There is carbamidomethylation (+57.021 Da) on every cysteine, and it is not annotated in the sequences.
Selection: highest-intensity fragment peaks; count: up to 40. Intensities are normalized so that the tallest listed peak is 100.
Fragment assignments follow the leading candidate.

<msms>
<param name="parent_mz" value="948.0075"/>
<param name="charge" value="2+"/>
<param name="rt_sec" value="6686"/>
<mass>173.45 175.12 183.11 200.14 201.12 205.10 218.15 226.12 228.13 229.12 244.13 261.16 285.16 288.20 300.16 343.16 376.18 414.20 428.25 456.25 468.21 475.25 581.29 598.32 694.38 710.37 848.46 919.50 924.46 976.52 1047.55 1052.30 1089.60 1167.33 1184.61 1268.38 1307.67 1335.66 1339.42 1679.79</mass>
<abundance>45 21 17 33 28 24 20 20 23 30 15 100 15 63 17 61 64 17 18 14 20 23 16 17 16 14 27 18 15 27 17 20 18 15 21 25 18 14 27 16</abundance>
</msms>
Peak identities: [(200.14, "internal-NL-CO"), (201.12, "a_2"), (228.13, "internal-NL"), (229.12, "b_2"), (244.13, "y_2-NH3"), (261.16, "y_2"), (343.16, "b_3"), (376.18, "y_3"), (414.20, "internal-DNLA"), (428.25, "a_4"), (456.25, "b_4"), (475.25, "y_4"), (581.29, "b_6-NH3"), (598.32, "b_6"), (694.38, "b_7-NH3"), (848.46, "b_8"), (919.50, "b_9"), (976.52, "b_10"), (1047.55, "y_10"), (1089.60, "b_11"), (1184.61, "y_11"), (1307.67, "b_13")]
Assignment: LDNLAALHAGLMSLVDNK - 99%
Modifications: none
Formula: C82H139N23O26S
Precursor mass error: +1.2 ppm
Matched intensity: 60%
Neutral mass: 1894.000 Da
Stretches of unproven order: L1-D2, M12-S13, N17-K18

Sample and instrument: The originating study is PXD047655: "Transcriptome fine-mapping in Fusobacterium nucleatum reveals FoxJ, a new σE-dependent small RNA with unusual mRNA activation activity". The sample is from Fusobacterium nucleatum subsp. nucleatum ATCC 23726. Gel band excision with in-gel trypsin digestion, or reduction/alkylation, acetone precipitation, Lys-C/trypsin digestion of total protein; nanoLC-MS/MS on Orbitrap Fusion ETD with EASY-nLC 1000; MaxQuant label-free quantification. The sample: strain: ATCC 23726; material: cells; genome: NZ_CP028109.1. enzyme=trypsin. Spectra from Orbitrap Fusion, fragmentation method HCD.